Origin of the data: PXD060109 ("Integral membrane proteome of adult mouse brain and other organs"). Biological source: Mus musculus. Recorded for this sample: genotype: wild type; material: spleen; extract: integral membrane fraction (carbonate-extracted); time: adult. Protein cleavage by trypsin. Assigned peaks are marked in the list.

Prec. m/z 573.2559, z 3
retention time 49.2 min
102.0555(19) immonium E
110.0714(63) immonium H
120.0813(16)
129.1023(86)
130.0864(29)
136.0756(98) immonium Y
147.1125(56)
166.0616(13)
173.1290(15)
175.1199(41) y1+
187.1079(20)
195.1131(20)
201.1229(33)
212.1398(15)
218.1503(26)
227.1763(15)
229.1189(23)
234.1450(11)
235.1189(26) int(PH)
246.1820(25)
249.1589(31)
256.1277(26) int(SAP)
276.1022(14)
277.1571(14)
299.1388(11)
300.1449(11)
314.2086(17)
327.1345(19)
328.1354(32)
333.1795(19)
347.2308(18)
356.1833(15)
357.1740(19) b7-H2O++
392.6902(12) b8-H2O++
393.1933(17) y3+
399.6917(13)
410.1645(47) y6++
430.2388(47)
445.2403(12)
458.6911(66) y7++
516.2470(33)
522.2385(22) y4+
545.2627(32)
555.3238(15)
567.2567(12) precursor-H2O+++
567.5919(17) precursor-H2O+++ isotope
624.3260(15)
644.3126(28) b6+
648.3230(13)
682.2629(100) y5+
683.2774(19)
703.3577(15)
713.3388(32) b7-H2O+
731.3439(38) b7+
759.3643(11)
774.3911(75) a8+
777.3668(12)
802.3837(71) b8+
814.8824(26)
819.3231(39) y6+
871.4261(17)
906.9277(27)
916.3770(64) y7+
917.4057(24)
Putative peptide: (+27.99)-RYPAGASAPHC(+57.02)EMSR
Confidence: 50%
Not ruled out: something else - 50%
Precursor neutral mass: 1716.746 Da